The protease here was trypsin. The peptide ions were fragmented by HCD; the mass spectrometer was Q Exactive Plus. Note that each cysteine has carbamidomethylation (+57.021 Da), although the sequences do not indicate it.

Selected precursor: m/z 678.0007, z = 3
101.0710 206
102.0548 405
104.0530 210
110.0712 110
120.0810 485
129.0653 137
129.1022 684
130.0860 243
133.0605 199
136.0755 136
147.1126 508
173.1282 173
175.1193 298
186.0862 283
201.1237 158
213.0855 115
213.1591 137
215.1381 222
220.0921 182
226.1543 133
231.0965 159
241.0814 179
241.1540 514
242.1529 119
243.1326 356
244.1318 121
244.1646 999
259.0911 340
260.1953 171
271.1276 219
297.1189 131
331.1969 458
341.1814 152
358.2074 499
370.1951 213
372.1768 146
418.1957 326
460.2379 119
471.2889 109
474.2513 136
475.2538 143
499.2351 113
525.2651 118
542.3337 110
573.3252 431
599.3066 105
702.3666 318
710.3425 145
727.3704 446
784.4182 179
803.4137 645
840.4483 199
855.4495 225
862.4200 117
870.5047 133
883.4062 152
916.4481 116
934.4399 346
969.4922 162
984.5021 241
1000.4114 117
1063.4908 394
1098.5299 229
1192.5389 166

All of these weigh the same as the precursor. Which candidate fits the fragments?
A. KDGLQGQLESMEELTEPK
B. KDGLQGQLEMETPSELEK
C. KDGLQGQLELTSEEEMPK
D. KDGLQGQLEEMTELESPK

D = KDGLQGQLEEMTELESPK.

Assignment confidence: 99%
Ions assigned:
  244.1646 y2
  129.1022 y1-H2O
  803.4137 y7
  147.1126 y1
  331.1969 y3
  727.3704 b7
  573.3252 y5
  102.0548 imm E
  1063.4908 y9
  243.1326 internal LE
  934.4399 y8
  259.0911 internal EE
  702.3666 y6
  186.0862 internal QG
  130.0860 y1-NH3
  1098.5299 b10
  215.1381 internal LE-CO
  104.0530 imm M
  101.0710 imm Q
  840.4483 b8
  241.0814 internal EE-H2O
  1192.5389 y10
  969.4922 b9
  231.0965 internal TE
  372.1768 internal LEE
  710.3425 b7-NH3
  226.1543 y2-H2O
  244.1318 b2
  460.2379 y4
  525.2651 b5-NH3
  916.4481 y8-H2O
  213.0855 internal TE-H2O
  599.3066 b6